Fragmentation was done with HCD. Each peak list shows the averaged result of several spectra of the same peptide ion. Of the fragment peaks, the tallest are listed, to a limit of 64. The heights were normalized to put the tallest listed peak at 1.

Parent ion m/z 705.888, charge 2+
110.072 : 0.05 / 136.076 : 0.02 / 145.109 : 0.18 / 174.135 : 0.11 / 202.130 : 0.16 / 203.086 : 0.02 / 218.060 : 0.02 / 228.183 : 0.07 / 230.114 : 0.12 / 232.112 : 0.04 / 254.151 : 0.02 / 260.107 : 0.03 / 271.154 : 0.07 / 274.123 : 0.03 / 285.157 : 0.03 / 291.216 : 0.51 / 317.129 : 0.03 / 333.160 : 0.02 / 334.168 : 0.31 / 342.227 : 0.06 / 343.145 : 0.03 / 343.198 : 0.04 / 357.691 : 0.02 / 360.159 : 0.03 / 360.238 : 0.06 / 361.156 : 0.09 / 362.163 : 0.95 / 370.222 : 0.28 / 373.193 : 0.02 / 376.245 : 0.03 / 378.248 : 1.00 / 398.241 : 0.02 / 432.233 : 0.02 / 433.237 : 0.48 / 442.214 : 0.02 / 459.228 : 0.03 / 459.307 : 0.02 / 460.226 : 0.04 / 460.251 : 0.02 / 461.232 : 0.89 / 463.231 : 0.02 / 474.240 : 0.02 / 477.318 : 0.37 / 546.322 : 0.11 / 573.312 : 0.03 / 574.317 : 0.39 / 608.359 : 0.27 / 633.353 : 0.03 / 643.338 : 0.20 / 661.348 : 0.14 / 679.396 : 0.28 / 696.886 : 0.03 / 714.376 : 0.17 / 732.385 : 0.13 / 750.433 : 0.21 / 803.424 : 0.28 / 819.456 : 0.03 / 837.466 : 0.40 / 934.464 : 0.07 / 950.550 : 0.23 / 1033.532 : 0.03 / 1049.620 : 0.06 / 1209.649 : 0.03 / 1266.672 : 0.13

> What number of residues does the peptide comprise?
Residue count: 11.

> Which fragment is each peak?
y2 378.248; b2 362.163; b3 461.232; y1 291.216; a3 433.237; y7 837.466; b4 574.317; y3 477.318; a2 334.168; b7 803.424; y5 679.396; y4 608.359; y8 950.550; y6 750.433; b5-H2O 643.338; cleaved tag 145.109; b6-H2O 714.376; b1 202.130; b5 661.348; b6 732.385; int. SAA 230.114; a1 174.135; a4 546.322; int. SAAM 361.156; b8 934.464; y9 1049.620; y2-H2O 360.238; int. LSAA 343.198; int. C[+57.0215]V-CO 232.112; int. C[+57.0215]VLS 460.226; p-H2O 2+ 696.886; y7-H2O 819.456; int. C[+57.0215]V 260.107; int. AAM 274.123; y10 1209.649; a5 633.353; b9 1033.532; int. C[+57.0215]VL 373.193; int. AM 203.086; y3-H2O 459.307

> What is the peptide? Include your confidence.
- [+144.1021]-GC[+57.0215]VLSAAMVSK[+144.1021] (secure)

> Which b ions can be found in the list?
b1, b2, b3, b4, b5, b6, b7, b8 and b9.

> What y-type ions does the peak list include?
y1, y2, y3, y4, y5, y6, y7, y8, y9 and y10.

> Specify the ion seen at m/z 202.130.
m/z 202.130 is identified as b1, representing the first residue (G), charge 1+.